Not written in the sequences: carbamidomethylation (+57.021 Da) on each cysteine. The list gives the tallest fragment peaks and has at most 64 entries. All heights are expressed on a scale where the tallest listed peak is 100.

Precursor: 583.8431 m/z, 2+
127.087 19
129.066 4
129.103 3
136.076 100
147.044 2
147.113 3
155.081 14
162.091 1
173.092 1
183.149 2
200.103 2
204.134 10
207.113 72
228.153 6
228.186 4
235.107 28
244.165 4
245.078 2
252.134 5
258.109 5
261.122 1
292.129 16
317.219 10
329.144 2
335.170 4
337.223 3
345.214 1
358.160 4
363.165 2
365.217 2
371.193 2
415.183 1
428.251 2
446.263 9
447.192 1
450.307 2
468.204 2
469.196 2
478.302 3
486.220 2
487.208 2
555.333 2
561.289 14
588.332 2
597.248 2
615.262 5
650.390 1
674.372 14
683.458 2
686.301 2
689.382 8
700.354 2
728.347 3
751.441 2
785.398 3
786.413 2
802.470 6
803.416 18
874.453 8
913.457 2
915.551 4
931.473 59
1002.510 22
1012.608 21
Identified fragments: 147.113 is y1, 244.165 is y2, 345.214 is y3, 446.263 is y4, 588.332 is y6, 689.382 is y7, 802.470 is y8, 915.551 is y9, 1012.608 is y10, 555.333 is y11++, 155.081 is b2, 252.134 is b3, 365.217 is b4, 478.302 is b5, 650.390 is b7, 129.103 is y1-H2O, 428.251 is y4-H2O, 127.087 is a2, 337.223 is a4, 450.307 is a5
Call: GPPLLTAATTPK (prob. 99%)
Modifications: none; Precursor error: +0.8 ppm; Matched intensity: 20%; Cleavages seen: 11 of 11; Protein: Protein misato homolog 1 (MSTO1, A0A9L0TDB4); Protein's organism: Equus caballus

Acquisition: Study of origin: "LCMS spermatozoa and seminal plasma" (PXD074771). The sample derives from Equus caballus. Recorded for this sample: material: spermatozoa (semen pellet). Proteins were proteolysed with trypsin. The spectra come from Q Exactive HF, and fragmentation was by HCD.